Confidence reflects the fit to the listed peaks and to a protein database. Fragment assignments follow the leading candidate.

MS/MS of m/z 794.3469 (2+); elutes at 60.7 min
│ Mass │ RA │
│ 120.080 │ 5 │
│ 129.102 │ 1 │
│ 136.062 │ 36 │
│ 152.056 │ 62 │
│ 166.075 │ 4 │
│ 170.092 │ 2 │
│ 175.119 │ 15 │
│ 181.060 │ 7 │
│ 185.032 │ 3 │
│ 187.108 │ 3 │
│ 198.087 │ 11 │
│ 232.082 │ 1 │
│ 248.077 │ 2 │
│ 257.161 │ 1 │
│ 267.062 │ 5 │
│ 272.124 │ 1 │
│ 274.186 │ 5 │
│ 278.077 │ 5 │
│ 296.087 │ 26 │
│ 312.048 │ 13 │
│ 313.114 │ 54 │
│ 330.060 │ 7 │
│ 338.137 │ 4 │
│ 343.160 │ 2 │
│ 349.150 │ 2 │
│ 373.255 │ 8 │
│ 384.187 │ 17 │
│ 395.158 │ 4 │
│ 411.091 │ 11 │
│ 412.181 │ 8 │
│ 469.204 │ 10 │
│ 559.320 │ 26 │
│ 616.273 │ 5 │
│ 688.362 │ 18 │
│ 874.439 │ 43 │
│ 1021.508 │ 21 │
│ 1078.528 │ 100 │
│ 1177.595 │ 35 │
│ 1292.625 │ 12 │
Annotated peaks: 175.119 -> y1, 274.186 -> y2, 373.255 -> y3, 559.320 -> y5, 688.362 -> y6, 874.439 -> y7, 1021.508 -> y8, 1078.528 -> y9, 1177.595 -> y10, 1292.625 -> y11, 411.091 -> b3, 257.161 -> y2-17, 198.087 -> b2-98, 313.114 -> b3-98, 412.181 -> b4-98, 469.204 -> b5-98, 616.273 -> b6-98, 272.124 -> DVG internal, 343.160 -> QDV internal, 120.080 -> immonium F
Possible identities: {"S[+79.9663]QDVGFWEGEVVR": 0.99}
PTMs: phosphorylation on S1
Molecular formula: C67H99N18O25P
Precursor mass error: +1.6 ppm
Bonds covered: 10 of 12
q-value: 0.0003
From protein: LIM domain and actin-binding protein 1 (Lima1, Q9ERG0)
Location: 720-732
Species: Mus musculus
Neutral mass: 1586.679 Da

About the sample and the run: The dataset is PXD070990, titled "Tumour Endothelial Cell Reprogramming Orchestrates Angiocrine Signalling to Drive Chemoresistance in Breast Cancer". Sampled organism(s): Mus musculus. Recorded for this sample: strain: MMTV-PyMT tumour-derived cancer cells; material: cultured tumour epithelial cells; time: 2 days; extract: phosphopeptides (TiO2 enrichment). The sample was digested using trypsin. The mass spectrometer used for acquisition was Q Exactive.